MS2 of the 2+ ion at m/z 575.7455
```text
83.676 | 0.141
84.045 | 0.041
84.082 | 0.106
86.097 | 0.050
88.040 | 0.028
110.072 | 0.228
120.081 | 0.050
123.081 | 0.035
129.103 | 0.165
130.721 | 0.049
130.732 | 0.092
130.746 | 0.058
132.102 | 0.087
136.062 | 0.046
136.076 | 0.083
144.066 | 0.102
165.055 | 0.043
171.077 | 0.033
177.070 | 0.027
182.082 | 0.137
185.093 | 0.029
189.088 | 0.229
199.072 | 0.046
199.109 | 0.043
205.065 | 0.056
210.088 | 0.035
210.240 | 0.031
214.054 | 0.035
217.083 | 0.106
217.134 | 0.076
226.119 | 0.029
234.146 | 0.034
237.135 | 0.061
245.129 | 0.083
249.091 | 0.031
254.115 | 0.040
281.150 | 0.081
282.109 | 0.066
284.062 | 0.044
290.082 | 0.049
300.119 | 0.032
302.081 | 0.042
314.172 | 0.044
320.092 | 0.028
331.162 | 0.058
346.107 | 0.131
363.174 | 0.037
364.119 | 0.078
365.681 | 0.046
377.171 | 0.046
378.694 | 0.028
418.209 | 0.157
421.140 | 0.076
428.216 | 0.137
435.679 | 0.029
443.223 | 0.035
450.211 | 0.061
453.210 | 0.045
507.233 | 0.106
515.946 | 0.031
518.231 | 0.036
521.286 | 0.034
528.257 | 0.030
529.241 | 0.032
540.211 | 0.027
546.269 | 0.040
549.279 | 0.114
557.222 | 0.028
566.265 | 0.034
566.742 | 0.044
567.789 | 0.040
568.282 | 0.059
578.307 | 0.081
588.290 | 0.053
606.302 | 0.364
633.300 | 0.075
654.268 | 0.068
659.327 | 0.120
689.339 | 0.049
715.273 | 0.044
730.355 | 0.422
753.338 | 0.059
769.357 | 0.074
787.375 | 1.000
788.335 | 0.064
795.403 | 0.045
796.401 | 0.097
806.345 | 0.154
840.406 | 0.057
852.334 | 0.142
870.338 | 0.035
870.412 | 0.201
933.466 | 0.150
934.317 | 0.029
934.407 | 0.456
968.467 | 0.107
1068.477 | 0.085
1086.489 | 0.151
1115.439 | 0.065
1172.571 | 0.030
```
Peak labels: y1 +Y (182.08); y2 +V (281.15); y3 +H (418.21); y4 +Q (546.27); y5 +S (633.30); y6 +P (730.36); y6(2+) (365.68); y7 +G (787.38); y8 +M(ox) (934.41); y9(2+) +T (518.23); b2 +DT (217.08); b3 +M(ox) (364.12); b4 +G (421.14); b8 (870.34); b8(2+) (435.68); y4-H2O (528.26); y4-NH3 (529.24); y7-H2O (769.36); y8-CH4SO (870.41); b2-H2O (199.07); b3-CH4SO (300.12); b3-H2O (346.11); b7-H2O (715.27); b8-CH4SO (806.35); b8-H2O (852.33); a1 (88.04); a2 (189.09); precursor-H2O(2+) (566.74); internal M(ox)G-CO (177.07); internal PS (185.09); internal M(ox)G (205.07); internal HV (237.14); internal TM(ox) (249.09); internal PSQH (450.21); internal PSQHV (549.28); Imm-Q-NH3 (84.05); Imm-H (110.07); Imm-Y (136.08)
Assignment: DTM(ox)GPSQHVY, confident, 99%
Modifications: oxidation on M3
Chemical formula: C48H71N13O18S
Precursor error: +0.3 ppm
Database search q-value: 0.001
Source protein: Granulocyte colony-stimulating factor receptor (CSF3R, Q99062)
Protein's organism: Homo sapiens
Order taken from the database: none

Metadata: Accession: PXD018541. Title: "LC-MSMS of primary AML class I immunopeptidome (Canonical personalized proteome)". The biological material was derived from Homo sapiens. Recorded for this sample: material: xenograft tumor from NSG mouse; clinical group: acute myeloid leukemia; extract: MHC class I peptides. These peptides were analyzed without prior protease digestion. Spectra from Q Exactive HF.